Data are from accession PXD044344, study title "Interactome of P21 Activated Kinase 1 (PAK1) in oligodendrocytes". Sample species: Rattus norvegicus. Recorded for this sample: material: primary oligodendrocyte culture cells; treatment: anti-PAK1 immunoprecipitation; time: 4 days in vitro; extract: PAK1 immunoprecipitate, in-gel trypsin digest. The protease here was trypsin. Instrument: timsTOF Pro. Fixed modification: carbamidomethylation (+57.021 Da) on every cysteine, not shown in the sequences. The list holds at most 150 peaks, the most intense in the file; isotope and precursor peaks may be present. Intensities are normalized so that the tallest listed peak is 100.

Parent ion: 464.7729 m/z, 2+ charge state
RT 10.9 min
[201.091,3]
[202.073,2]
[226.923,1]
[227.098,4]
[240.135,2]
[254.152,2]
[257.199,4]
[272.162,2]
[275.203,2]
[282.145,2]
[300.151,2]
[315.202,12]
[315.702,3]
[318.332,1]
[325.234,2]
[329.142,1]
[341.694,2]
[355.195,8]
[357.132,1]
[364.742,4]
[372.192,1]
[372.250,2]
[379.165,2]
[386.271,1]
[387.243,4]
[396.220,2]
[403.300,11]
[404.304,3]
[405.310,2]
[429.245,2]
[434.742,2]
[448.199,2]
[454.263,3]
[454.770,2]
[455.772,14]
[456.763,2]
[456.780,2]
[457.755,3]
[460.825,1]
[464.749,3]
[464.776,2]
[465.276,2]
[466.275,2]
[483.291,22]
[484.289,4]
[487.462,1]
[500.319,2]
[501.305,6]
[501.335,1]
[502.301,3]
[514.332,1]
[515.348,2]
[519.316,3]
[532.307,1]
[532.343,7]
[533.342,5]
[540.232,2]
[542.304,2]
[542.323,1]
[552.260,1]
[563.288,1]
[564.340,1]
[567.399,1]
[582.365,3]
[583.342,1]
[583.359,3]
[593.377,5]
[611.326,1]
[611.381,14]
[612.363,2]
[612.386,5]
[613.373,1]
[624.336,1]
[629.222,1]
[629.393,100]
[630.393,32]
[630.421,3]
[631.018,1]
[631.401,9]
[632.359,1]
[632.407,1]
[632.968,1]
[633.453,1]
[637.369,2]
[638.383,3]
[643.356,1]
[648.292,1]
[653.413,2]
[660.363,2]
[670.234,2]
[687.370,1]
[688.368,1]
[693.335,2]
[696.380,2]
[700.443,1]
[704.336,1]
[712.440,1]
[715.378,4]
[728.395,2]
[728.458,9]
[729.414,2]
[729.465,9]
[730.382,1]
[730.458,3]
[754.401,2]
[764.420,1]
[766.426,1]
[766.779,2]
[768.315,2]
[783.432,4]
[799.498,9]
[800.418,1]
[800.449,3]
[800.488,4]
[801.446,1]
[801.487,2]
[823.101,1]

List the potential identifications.
EAVPEKKK (99%)

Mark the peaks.
275.20 y2 +KK; 403.30 y3 +K; 532.34 y4 +E; 629.39 y5 +P; 315.20 y5++; 728.46 y6 +V; 364.74 y6++; 799.50 y7 +A; 300.15 b3 +EAV; 386.27 y3-NH3; 514.33 y4-H2O; 611.38 y5-H2O; 612.36 y5-NH3; 282.15 b3-H2O; 764.42 b7-H2O; 272.16 a3; 455.77 parent-H2O++; 464.78 parent++; 355.20 internal-PEK; 454.26 internal-VPEK; 483.29 internal-PEKK; 315.70 y5++ M+1; 404.30 y3 M+1; 465.28 parent++ M+1; 612.39 y5-H2O M+1; 630.39 y5 M+1; 631.40 y5 M+2; 632.41 y5 M+3